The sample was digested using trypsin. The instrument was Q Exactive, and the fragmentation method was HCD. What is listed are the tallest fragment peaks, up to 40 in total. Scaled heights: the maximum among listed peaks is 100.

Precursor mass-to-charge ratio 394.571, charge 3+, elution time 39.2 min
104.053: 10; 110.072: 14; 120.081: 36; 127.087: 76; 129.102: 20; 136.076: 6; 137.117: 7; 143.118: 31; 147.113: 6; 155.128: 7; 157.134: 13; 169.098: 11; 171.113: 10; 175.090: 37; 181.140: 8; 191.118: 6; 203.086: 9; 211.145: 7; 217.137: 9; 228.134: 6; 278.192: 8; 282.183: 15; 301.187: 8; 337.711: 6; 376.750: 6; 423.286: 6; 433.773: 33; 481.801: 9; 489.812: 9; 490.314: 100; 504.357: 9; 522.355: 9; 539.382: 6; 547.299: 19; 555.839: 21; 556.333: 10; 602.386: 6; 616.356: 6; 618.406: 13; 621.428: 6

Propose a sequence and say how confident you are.
AMLNNVVR(+6)PR(+6)
P(correct): 99%

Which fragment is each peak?
Imm-M	104.053
a(2)	175.090
y(1)	181.140
b(2)	203.086
internal LN	228.134
y(2)	278.192
y(6) 2+	376.750
y(3)-NH3	423.286
y(7) 2+	433.773
y(8)-NH3 2+	481.801
y(8) 2+	490.314
y(4)-NH3	522.355
y(4)	539.382
y(9) 2+	555.839
y(5)-NH3	621.428